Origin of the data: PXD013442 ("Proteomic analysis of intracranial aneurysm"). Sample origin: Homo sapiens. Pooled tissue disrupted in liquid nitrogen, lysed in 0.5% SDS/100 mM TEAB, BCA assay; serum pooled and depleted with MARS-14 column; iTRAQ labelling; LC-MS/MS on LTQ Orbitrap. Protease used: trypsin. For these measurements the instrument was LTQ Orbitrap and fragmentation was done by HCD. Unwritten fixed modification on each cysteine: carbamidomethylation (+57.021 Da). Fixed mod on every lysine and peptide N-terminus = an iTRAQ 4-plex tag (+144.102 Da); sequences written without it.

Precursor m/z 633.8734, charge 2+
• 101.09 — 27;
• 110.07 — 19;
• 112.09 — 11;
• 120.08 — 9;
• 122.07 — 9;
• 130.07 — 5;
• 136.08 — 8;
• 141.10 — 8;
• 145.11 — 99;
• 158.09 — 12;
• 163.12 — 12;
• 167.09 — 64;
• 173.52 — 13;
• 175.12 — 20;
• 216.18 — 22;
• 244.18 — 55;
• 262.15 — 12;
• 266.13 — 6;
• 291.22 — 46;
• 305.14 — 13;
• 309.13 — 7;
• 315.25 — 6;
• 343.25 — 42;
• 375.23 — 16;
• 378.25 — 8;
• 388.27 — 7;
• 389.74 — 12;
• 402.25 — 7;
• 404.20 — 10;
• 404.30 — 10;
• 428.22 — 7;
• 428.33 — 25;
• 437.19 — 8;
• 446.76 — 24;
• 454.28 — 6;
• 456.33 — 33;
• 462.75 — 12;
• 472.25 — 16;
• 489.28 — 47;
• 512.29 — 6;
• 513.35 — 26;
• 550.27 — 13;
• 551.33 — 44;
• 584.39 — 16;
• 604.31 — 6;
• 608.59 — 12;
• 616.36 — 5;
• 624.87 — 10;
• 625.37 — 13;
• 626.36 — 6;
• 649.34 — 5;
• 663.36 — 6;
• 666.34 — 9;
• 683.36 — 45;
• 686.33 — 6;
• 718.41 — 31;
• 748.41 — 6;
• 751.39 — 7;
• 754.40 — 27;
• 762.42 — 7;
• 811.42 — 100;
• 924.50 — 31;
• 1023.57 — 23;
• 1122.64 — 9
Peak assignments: y(1) at 175.12, y(2) at 262.15, y(3) at 375.23, y(8) at 811.42, y(9) at 924.50, y(9)++ at 462.75, y(10) at 1023.57, y(10)++ at 512.29, b(1) at 244.18, b(2) at 343.25, b(3) at 456.33, b(8)++ at 446.76, y(1)-NH3 at 158.09, a(1) at 216.18, a(2) at 315.25, a(3) at 428.33, precursor-H2O++ at 624.87, precursor-NH3++ at 625.37, int. HGN at 309.13, Imm-H at 110.07, Imm-R-NH3 at 112.09, intact tag at 145.11
Candidate sequences:
1) VVLHGNAGISR (low)
2) VLVHGNAGISR (very low)
These differ by one swap of neighbours.